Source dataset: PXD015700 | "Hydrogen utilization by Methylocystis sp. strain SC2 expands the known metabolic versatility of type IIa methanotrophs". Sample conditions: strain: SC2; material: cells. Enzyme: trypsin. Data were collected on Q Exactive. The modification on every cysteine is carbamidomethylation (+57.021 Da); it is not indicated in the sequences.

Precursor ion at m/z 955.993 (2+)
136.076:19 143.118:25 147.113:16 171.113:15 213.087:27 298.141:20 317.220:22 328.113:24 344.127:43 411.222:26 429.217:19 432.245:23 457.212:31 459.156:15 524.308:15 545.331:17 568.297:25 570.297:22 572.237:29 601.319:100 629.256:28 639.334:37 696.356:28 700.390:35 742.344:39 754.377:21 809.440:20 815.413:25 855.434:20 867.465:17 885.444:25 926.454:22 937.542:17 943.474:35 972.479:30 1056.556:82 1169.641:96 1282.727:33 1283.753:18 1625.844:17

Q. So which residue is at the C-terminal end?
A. The residue is lysine (K).

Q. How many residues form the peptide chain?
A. 17 residues in total.

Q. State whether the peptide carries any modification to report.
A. The answer is no.

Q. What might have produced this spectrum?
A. GIDPDMIILQDVPDELK
Confidence in the match: 99%

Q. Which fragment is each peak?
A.
143.118	a_2
147.113	y_1
171.113	b_2
213.087	internal DP
328.113	internal DPD
344.127	internal PDM
457.212	internal PDMI
459.156	internal DPDM
570.297	internal PDMII
601.319	y_5
629.256	b_6
700.390	y_6
742.344	b_7
815.413	y_7
855.434	b_8
926.454	y_8-NH3
943.474	y_8
1056.556	y_9
1169.641	y_10
1282.727	y_11
1625.844	y_14

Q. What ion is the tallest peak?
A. The signal at m/z 601.319 is annotated y_5: the last 5 residues (PDELK), charge 1+.

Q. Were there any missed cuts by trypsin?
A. Missed cleavages: none.

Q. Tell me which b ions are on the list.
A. b2, b6, b7 and b8.